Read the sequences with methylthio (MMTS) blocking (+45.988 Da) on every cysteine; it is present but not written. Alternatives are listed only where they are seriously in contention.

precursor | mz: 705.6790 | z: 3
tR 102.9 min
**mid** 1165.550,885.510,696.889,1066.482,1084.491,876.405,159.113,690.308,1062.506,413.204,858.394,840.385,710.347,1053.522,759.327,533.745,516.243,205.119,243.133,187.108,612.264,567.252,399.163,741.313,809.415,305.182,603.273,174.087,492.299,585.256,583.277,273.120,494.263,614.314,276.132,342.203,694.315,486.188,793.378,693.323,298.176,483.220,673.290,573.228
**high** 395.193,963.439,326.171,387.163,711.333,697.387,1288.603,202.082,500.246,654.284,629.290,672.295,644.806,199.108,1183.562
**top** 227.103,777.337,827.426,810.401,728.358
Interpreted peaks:
- y(2), 205.119
- y(5), 516.243
- y(6), 603.273
- y(7), 690.308
- y(8), 777.337
- y(9), 876.405
- y(10), 963.439
- y(11), 1062.506
- y(13), 1288.603
- y(13) 2+, 644.806
- b(2), 202.082
- b(4), 387.163
- b(5), 500.246
- b(6), 629.290
- b(7), 728.358
- b(8), 827.426
- b(10), 1053.522
- y(2)-H2O, 187.108
- y(7)-H2O, 672.295
- y(8)-H2O, 759.327
- y(9)-H2O, 858.394
- b(5)-NH3, 483.220
- b(6)-NH3, 612.264
- b(7)-H2O, 710.347
- b(7)-NH3, 711.333
- b(8)-H2O, 809.415
- b(8)-NH3, 810.401
- a(2), 174.087
- PE-CO internal, 199.108
- PE internal, 227.103
- IE internal, 243.133
- SGQ internal, 273.120
- VPE internal, 326.171
- IEV internal, 342.203
- SSSH internal, 399.163
- PEVS internal, 413.204
Match: NSGQIEVVPEVSVSSSHSSVS (99%)
Formula: C87H143N25O36; Monoisotopic mass: 2114.0128 Da; Mass error: +1.1 ppm; Bonds covered: 14 of 20; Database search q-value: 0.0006; Protein match: PHD finger protein 3 (PHF3, Q92576); Species: Homo sapiens; Measured neutral mass: 2114.015 Da; Termini: one end was not made by the enzyme

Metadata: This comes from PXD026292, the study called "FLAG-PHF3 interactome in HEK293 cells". The sample is from Homo sapiens. Sample details: strain: HEK293T; material: cells (anti-FLAG immunoprecipitate); time: 48 h after transfection. Proteolysis was carried out with trypsin. Peptides were fragmented with HCD and the spectra were recorded on Q Exactive.